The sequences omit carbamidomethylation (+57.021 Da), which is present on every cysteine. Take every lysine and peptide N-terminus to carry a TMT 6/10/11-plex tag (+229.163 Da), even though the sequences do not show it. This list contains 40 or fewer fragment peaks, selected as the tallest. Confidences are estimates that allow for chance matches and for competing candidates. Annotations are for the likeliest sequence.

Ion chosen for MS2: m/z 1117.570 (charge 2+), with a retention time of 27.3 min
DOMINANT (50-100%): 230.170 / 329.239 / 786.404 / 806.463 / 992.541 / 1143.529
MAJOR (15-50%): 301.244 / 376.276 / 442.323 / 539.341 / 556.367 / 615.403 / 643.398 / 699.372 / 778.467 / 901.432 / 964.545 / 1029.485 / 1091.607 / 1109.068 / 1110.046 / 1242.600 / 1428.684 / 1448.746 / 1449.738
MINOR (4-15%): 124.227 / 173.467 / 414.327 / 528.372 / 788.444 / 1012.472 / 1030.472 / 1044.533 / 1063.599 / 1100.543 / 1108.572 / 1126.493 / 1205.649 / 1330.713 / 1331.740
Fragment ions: 230.17 -> whole tag | 786.40 -> y4 | 806.46 -> b5 | 329.24 -> b1 | 1143.53 -> y7 | 992.54 -> b6 | 643.40 -> b4 | 1109.07 -> p-NH3²⁺ | 556.37 -> b3 | 301.24 -> a1 | 442.32 -> b2 | 376.28 -> y1 | 1091.61 -> b7 | 901.43 -> y5 | 1242.60 -> y8 | 778.47 -> a5 | 1428.68 -> y9 | 539.34 -> y2 | 1029.49 -> y6 | 699.37 -> y3 | 1449.74 -> b10 M+1 | 1448.75 -> b10 | 964.55 -> a6 | 615.40 -> a4 | 1205.65 -> b8 | 788.44 -> b5-H2O | 1108.57 -> p-H2O²⁺ | 1012.47 -> y6-NH3 | 414.33 -> a2 | 528.37 -> a3
Potential peptides:
1. VLNSYWVNQDSCYK (secure, 99%)
Bonds covered: 13 of 13; Protein: Ribosomal protein L15 (CHLRE_02g091100v5, A0A2K3E189); Residues whose order the peaks leave open: none

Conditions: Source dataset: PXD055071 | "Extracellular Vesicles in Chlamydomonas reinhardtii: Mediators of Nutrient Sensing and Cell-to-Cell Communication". The sample analysed here came from Chlamydomonas reinhardtii. Proteins were digested with trypsin. Fragmentation by HCD; spectra measured on Orbitrap Fusion.